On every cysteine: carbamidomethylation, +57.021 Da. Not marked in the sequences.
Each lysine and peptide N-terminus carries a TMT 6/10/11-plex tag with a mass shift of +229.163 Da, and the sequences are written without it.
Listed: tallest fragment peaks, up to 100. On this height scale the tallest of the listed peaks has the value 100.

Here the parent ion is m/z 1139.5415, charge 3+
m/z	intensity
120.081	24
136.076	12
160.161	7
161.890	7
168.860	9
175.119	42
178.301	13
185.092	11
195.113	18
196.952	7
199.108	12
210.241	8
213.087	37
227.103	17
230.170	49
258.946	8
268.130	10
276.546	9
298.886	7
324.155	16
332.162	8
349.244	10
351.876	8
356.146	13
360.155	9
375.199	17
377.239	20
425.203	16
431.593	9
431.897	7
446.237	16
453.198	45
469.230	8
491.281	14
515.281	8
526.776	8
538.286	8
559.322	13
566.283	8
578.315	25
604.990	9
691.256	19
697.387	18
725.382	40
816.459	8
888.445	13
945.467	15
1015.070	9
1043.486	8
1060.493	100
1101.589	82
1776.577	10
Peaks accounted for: 175.119 [y1] | 375.199 [y3] | 446.237 [y4] | 559.322 [y5] | 816.459 [y8] | 1101.589 [y11] | 377.239 [b1] | 491.281 [b2] | 578.315 [b3] | 725.382 [b4] | 888.445 [b5] | 945.467 [b6] | 1060.493 [b7] | 349.244 [a1] | 697.387 [a4] | 185.092 [internal DP-CO] | 195.113 [internal PP] | 199.108 [internal PT] | 213.087 [internal DP] | 227.103 [internal PE] | 324.155 [internal PPE] | 356.146 [internal PEE] | 360.155 [internal PDF] | 453.198 [internal PPEE] | 469.230 [internal PEEL] | 566.283 [internal PPEEL] | 691.256 [internal PDFSED] | 120.081 [imm. F] | 136.076 [imm. Y] | 230.170 [tag ion]
Leading candidate: FNSFYGDPPEELPDFSEDPTSSGLLAAER (high)
Molecular formula: C150[13C]4H223N34[15N]O53
Precursor mass error: +2.7 ppm
Share of listed intensity explained: 79%
Backbone bonds with an ion: 13 of 28
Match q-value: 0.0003
Measured neutral mass: 3415.603 Da
Order not fixed by the main ion series: P8-D18, P19-S21, S22-L24, A27-E28

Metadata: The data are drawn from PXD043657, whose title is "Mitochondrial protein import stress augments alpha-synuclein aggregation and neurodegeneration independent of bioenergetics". The sample originates from Mus musculus. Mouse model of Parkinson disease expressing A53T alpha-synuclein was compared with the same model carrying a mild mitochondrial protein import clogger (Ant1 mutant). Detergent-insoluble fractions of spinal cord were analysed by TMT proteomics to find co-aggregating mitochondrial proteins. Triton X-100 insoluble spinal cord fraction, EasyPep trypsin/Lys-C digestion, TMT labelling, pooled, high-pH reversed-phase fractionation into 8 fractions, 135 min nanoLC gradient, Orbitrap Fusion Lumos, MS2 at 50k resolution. Recorded for this sample: material: spinal cord, Triton X-100 insoluble fraction; extract: 0.5% Triton X-100 insoluble fraction. Digestion: trypsin. Instrument of acquisition: Orbitrap Fusion Lumos.